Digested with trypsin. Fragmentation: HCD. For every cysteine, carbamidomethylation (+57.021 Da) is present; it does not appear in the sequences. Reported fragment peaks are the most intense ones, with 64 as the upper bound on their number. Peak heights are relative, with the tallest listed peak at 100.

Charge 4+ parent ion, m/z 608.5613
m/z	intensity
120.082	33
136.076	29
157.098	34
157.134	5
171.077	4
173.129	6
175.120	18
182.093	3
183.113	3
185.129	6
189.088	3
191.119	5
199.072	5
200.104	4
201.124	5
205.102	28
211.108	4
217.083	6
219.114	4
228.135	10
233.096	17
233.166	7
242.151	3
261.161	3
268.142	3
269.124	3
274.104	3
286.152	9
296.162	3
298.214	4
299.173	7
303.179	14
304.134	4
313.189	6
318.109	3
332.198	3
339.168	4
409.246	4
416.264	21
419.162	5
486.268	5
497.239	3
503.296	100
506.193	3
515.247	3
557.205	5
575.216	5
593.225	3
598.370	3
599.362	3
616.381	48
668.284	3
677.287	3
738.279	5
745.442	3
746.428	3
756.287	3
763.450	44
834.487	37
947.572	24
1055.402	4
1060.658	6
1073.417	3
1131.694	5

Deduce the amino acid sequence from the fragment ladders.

The 4+ precursor ion, m/z 608.5613, has neutral mass 2430.216 Da.

Beginning at water plus a proton (19.018), read the y ions from the C-terminus:
y1 175.120: +156.102 = R
y2 303.179: +128.059 = Q
y3 416.264: +113.085 = L/I
y4 503.296: +87.032 = S
y5 616.381: +113.085 = L/I
y6 763.450: +147.069 = F
y7 834.487: +71.037 = A
y8 947.572: +113.085 = L/I
y9 1060.658: +113.086 = L/I
y10 1131.694: +71.036 = A
Interval from the last y ion to the full peptide (MH+): 1299.53 = a gap, left open

b series, reading in from the N-terminus, initial value a proton (1.007):
b2 233.096: +232.089 = a gap consistent with M + T
b3 304.134: +71.038 = A
b4 419.162: +115.028 = D
b5 506.193: +87.031 = S
b6 593.225: +87.032 = S
b7 756.287: +163.062 = Y
b(n) 1073.417: +317.130 = a gap consistent with M + W

Across the two ladders, b 1073.417 to the complement of y 1131.694: 227.12 = a gap consistent with A + R, or L/I + N, or Q + V

Sequence with mass gaps: [232.089]ADSSY[317.130][227.12]ALLAFLSLQR. L is written for L/I.

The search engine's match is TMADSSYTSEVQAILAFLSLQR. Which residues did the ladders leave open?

TM accounts for the 232.089 gap (calc. 232.088).
TSE accounts for the 317.130 gap (calc. 317.122).
VQ accounts for the 227.12 gap (calc. 227.127).
Calculated mass 2430.210 Da; observed 2430.216 Da.

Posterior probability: 99%
Marked peaks: 175.12 [y1], 303.18 [y2], 416.26 [y3], 503.30 [y4], 616.38 [y5], 763.45 [y6], 834.49 [y7], 947.57 [y8], 1060.66 [y9], 1131.69 [y10], 233.10 [b2], 304.13 [b3], 419.16 [b4], 506.19 [b5], 593.23 [b6], 756.29 [b7], 1073.42 [b10], 286.15 [y2-17], 486.27 [y4-17], 598.37 [y5-18], 745.44 [y6-18], 746.43 [y6-17], 575.22 [b6-18], 738.28 [b7-18], 1055.40 [b10-18], 205.10 [a2], 157.13 [int. AI-28], 171.08 [int. TS-18], 173.13 [int. LS-28], 183.11 [int. LS-18], 185.13 [int. AI], 189.09 [int. TS], 191.12 [int. AF-28], 199.07 [int. SE-18], 200.10 [int. QA], 201.12 [int. LS], 217.08 [int. SE], 219.11 [int. AF], 228.14 [int. VQ], 233.17 [int. FL-28], 242.15 [int. LQ], 261.16 [int. FL], 274.10 [int. ADS], 298.21 [int. AIL], 299.17 [int. VQA], 313.19 [int. QAI], 332.20 [int. LAF], 120.08 [immonium F], 136.08 [immonium Y]